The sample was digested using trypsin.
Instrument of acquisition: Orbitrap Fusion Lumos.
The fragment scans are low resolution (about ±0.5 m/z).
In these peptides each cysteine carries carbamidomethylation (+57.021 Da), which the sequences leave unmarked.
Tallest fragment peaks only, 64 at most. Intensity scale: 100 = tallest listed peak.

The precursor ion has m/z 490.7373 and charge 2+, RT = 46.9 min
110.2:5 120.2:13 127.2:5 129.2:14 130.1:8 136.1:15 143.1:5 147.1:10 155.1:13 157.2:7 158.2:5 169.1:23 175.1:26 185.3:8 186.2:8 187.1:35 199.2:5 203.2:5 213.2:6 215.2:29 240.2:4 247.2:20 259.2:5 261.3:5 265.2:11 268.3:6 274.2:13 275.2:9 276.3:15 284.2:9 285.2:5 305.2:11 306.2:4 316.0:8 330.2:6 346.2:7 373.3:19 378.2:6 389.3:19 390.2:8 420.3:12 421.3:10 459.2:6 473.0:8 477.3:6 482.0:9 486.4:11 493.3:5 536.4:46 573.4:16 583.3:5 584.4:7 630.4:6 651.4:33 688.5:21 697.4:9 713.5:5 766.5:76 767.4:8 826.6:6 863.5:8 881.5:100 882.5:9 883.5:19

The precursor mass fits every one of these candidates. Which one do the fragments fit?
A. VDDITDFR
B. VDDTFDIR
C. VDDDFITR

(C)
Matched b and y fragment ions: 6 for A, 7 for B and 10 for C.

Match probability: 0.99
What each peak is: y1+ 175.1; y2+ 276.3; y3+ 389.3; y4+ 536.4; y5+ 651.4; y6+ 766.5; y7+ 881.5; b2+ 215.2; b3+ 330.2; y1-H2O+ 157.2; y2-NH3+ 259.2; y7-H2O+ 863.5; a2+ 187.1; parent-H2O++ 482.0; Imm-F 120.2; y6+ M+1 767.4; y7+ M+1 882.5